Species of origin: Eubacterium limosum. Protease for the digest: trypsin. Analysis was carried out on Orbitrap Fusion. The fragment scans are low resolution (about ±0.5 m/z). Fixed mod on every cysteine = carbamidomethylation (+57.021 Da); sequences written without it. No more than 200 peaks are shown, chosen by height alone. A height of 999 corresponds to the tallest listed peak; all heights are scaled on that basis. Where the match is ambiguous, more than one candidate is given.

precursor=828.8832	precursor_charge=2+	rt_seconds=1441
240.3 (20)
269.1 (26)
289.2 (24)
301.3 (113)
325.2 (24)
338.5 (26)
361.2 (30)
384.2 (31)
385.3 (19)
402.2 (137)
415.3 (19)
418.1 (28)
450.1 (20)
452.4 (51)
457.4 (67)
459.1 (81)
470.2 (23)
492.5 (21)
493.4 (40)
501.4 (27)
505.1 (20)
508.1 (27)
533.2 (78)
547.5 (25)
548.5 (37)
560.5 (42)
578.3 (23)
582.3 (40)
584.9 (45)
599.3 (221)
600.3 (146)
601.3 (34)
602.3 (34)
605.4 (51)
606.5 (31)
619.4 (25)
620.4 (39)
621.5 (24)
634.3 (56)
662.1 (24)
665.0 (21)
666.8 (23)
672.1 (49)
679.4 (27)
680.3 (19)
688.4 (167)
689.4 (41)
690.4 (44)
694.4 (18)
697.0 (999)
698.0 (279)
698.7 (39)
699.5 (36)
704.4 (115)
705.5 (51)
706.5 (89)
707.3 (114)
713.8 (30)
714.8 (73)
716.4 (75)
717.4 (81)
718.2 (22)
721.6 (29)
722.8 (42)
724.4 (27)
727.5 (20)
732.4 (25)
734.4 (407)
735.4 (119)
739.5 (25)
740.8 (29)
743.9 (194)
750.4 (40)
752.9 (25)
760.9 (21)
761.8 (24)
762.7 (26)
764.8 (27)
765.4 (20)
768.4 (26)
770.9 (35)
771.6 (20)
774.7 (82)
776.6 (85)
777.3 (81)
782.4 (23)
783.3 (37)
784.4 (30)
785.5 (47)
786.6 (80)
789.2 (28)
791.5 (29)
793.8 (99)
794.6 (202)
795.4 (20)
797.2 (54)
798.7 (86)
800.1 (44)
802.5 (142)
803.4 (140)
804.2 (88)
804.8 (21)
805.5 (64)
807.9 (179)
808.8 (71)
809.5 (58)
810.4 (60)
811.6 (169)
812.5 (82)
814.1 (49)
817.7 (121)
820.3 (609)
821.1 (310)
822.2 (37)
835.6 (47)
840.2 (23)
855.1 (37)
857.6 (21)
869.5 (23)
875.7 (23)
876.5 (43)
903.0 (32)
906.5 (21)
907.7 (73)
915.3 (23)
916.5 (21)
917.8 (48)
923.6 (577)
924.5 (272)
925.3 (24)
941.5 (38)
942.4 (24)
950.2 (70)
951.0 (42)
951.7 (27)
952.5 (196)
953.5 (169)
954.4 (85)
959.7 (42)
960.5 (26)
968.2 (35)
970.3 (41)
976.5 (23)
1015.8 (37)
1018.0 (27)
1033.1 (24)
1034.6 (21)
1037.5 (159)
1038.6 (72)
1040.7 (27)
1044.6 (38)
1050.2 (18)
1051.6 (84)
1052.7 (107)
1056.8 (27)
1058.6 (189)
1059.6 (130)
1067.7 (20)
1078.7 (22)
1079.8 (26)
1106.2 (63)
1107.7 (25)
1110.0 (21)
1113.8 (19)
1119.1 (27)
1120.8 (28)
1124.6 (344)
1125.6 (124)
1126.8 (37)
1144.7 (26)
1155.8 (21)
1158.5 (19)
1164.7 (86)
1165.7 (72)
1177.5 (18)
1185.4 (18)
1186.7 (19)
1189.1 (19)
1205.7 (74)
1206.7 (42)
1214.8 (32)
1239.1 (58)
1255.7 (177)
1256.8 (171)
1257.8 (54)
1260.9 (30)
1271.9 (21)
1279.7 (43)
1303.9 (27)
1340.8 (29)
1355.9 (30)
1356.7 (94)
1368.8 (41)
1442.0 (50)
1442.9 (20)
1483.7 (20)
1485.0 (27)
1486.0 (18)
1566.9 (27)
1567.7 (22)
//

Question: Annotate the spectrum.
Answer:
289.2	y2
599.3	y4
923.6	y7
1037.5	y8
1124.6	y9
1255.7	y10
697.0	y11²⁺
402.2	b3
533.2	b4
734.4	b6
1058.6	b9
582.3	y4-NH3
809.5	y6-NH3
906.5	y7-NH3
384.2	b3-H2O
602.3	b5-H2O
716.4	b6-H2O
717.4	b6-NH3
941.5	b8-H2O
820.3	prec-H2O²⁺
718.2	b6-NH3 isotope
735.4	b6 isotope
924.5	y7 isotope
1038.6	y8 isotope
1059.6	b9 isotope
1125.6	y9 isotope
1256.8	y10 isotope

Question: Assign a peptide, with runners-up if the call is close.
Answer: TYHMSNPQVFYNR
Estimated probability: 0.99
Runners-up: n/a

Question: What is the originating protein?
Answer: UPF0182 protein B2M23_04895 (B2M23_04895, A0AAC9W2D0), residues 668 to 680; it is shared, with other genes numbering 2.

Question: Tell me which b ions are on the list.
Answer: b3, b4, b6 and b9.